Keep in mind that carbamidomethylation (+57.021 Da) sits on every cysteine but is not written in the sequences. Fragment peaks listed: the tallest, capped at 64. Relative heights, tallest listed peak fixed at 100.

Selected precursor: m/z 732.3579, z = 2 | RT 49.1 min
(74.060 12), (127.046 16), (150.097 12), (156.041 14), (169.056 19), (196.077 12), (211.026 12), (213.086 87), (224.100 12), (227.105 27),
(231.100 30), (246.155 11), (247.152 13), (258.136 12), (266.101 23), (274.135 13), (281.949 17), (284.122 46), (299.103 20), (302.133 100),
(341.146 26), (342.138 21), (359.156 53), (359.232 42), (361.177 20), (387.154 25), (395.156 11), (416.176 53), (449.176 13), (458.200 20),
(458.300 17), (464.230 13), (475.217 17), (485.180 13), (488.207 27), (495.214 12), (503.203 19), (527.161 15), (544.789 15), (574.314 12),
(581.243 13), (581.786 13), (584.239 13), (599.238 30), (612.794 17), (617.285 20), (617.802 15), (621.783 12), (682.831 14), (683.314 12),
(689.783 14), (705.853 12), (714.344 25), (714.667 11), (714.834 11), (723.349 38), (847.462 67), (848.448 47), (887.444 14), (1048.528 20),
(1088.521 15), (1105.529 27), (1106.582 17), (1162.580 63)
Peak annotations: y2 = 246.155, y4 = 458.300, y7 = 847.462, y9 = 1048.528, y11 = 1162.580, y11++ = 581.786, b2 = 231.100, b3 = 302.133, b4 = 359.156, b5 = 416.176, b6 = 503.203, y10-NH3 = 1088.521, b2-H2O = 213.086, b3-H2O = 284.122, b4-H2O = 341.146, b7-H2O = 599.238, a3 = 274.135, precursor-H2O++ = 723.349, T immonium = 74.060
ID: (+42.01)-STAGGSNPEYVIAR
Confidence: 99%
Modified residues: acetylation on the N-terminus | Calculated mass: 1462.7052 Da | Mass error: -2.7 ppm | Explained intensity: 48% | Bonds covered: 8 of 13 | From protein: A-type ATP synthase subunit C (atpC, I3R1C9) | Protein positions: 2-15 | Protein's organism: Haloferax mediterranei | Observed mass: 1462.701 Da | Order taken from the database: S1-T2, P8-Y10, V11-I12, A13-R14

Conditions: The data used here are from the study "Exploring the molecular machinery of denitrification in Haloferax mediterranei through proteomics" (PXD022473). This one is from Haloferax mediterranei ATCC 33500. The sample: strain: R-4 (ATCC 33500); material: membrane fraction (detergent micelles); genotype: wild type; treatment: anaerobic with 50 mM nitrate (denitrifying); time: 6 days anaerobic incubation; medium: 20% salt water with 0.5% yeast extract; extract: Triton X-100 solubilised membrane proteins; method: reversed-phase peptide LC, positive ESI QTOF, Auto MS/MS. Digested with trypsin. Fragmentation was carried out by CID.